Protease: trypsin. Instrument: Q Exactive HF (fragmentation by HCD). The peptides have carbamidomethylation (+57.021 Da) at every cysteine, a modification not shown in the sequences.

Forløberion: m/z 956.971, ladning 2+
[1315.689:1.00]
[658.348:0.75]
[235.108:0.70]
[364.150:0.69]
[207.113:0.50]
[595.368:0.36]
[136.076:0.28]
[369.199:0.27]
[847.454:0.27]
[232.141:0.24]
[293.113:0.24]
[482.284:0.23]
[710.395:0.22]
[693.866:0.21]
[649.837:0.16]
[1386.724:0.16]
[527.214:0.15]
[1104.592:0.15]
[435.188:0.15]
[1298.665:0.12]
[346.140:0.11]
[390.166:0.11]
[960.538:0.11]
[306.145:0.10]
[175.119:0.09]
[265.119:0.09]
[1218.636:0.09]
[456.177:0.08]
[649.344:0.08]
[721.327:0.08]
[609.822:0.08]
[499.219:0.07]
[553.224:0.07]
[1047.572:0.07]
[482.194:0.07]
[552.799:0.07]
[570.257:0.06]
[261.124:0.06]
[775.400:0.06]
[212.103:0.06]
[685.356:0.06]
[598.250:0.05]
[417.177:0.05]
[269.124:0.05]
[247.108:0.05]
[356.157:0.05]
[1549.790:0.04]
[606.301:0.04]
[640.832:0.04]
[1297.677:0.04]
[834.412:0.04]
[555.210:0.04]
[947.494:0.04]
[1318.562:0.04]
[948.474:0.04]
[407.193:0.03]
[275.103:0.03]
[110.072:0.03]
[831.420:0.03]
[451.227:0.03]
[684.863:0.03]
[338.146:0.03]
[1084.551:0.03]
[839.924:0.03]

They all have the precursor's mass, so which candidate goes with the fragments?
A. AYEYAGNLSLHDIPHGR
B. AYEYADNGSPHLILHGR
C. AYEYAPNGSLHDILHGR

Answer: C (AYEYAPNGSLHDILHGR).

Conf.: 0.99
Peak identities:
| m/z | ion |
|---|---|
| 175.119 | y1 |
| 232.141 | y2 |
| 369.199 | y3 |
| 482.284 | y4 |
| 595.368 | y5 |
| 710.395 | y6 |
| 847.454 | y7 |
| 960.538 | y8 |
| 1047.572 | y9 |
| 1104.592 | y10 |
| 552.799 | y10^2 |
| 1218.636 | y11 |
| 609.822 | y11^2 |
| 1315.689 | y12 |
| 658.348 | y12^2 |
| 1386.724 | y13 |
| 693.866 | y13^2 |
| 1549.790 | y14 |
| 775.400 | y14^2 |
| 839.924 | y15^2 |
| 235.108 | b2 |
| 364.150 | b3 |
| 527.214 | b4 |
| 598.250 | b5 |
| 1318.562 | b12 |
| 1297.677 | y12-18 |
| 1298.665 | y12-17 |
| 649.344 | y12-18^2 |
| 649.837 | y12-17^2 |
| 684.863 | y13-18^2 |
| 685.356 | y13-17^2 |
| 346.140 | b3-18 |
| 207.113 | a2 |
| 499.219 | a4 |
| 570.257 | a5 |
| 212.103 | int(PN) |
| 265.119 | int(YE-28) |
| 269.124 | int(PNG) |
| 275.103 | int(YE-18) |
| 293.113 | int(YE) |
| 356.157 | int(PNGS) |
| 456.177 | int(YEY) |
| 606.301 | int(PNGSLH) |
| 110.072 | H immonium |
| 136.076 | Y immonium |